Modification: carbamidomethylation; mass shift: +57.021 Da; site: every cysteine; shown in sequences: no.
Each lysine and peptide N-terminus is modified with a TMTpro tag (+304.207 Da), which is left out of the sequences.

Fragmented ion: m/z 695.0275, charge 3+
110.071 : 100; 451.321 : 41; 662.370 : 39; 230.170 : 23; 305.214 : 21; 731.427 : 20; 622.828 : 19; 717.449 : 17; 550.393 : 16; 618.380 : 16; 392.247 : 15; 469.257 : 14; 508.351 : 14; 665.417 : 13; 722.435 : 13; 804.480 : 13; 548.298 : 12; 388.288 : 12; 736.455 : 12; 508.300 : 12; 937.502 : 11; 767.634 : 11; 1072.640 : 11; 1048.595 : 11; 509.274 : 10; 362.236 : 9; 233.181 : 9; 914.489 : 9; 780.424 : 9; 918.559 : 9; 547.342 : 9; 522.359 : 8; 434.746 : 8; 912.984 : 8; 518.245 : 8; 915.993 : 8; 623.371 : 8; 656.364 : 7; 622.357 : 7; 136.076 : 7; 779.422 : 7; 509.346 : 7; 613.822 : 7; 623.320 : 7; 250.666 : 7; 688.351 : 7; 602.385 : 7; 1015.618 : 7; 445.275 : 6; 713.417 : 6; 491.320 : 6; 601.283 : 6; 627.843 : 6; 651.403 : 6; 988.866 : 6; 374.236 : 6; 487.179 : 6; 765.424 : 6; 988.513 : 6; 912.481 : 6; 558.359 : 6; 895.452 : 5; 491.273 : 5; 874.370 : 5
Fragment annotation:
  451.321 y1 +K
  550.393 y2 +V
  665.417 y3 +D
  736.455 y4 +A
  1048.595 y7 +PSQ
  392.247 b1 +S
  602.385 b3 +PL
  731.427 b4 +E
  434.746 b5++ +H
  518.245 b6++ +S(+79.97)
  627.843 y9-H3PO4++
  713.417 b4-H2O
  937.502 b6-H3PO4
  469.257 b6-H3PO4++
  601.283 b8-H2O++
  662.370 p-H3PO4+++
  110.071 immonium H
  305.214 whole tag
Hits:
1) SPLEHS(+79.97)PSQADVK, 0.99
Theoretical neutral mass: 2082.0644 Da | Explained intensity: 46% | Protein's organism: Mus musculus | Precursor neutral mass: 2082.061 Da | Order not shown by the fragments: P2-L3, P7-Q9

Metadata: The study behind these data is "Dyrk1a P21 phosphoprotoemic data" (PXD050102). Sample origin: Mus musculus. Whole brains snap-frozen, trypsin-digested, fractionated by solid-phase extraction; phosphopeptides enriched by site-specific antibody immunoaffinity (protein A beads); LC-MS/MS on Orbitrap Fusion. Sample details: material: whole brain; time: postnatal day 21; extract: phosphopeptide immunoaffinity enrichment. Cleavage enzyme: trypsin. Fragmentation: HCD; instrument: Orbitrap Fusion.